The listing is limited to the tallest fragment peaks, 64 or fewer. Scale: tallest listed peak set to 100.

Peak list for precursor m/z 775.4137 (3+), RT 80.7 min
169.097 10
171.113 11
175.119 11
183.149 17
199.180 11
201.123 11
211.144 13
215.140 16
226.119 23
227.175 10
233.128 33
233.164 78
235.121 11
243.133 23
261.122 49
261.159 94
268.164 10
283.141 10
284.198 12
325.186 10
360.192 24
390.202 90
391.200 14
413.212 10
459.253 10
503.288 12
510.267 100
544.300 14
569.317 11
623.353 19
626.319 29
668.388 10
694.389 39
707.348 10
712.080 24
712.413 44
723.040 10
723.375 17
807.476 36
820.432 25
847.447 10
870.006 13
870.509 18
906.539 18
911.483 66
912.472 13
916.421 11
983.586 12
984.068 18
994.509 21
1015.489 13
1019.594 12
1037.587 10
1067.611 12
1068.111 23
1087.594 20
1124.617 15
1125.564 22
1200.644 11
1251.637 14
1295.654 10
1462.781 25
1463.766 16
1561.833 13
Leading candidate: FLELPYVAD(-18.01)GLSMVIALPHEK
How sure: probable, 85%
Other contenders: something unlisted (outside chance, 15%)
Molecular formula: C110H170N24O29S; Monoisotopic mass: 2323.2286 Da; Explained intensity: 61%; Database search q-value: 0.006; Protein's organism: Psylliodes chrysocephalus; Neutral mass: 2323.219 Da
Annotation: y3 413.212; y4 510.267; y5 623.353; y6 694.389; y7 807.476; y8 906.539; y9 1037.587; y10 1124.617; y14 1462.781; y15 1561.833; y17++ 911.483; b2 261.159; b3 390.202; b4 503.288; b11 1200.644; y14-NH3++ 723.375; a2 233.164; internal-VA 171.113; internal-LP-CO 183.149; internal-LS 201.123; internal-LP 211.144; internal-LE-CO 215.140; internal-PY-CO 233.128; internal-PH 235.121; internal-LE 243.133; internal-PY 261.122; internal-VIA 284.198; internal-PYV 360.192

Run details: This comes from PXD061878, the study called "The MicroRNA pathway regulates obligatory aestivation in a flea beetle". In terms of species, the sample is from Psylliodes chrysocephalus. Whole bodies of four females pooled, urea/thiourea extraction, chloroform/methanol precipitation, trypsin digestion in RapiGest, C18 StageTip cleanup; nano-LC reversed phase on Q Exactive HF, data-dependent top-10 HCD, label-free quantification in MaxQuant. Experimental condition: material: whole body, adult females (pool of 4). Digest: trypsin. Note that fragmentation was by HCD.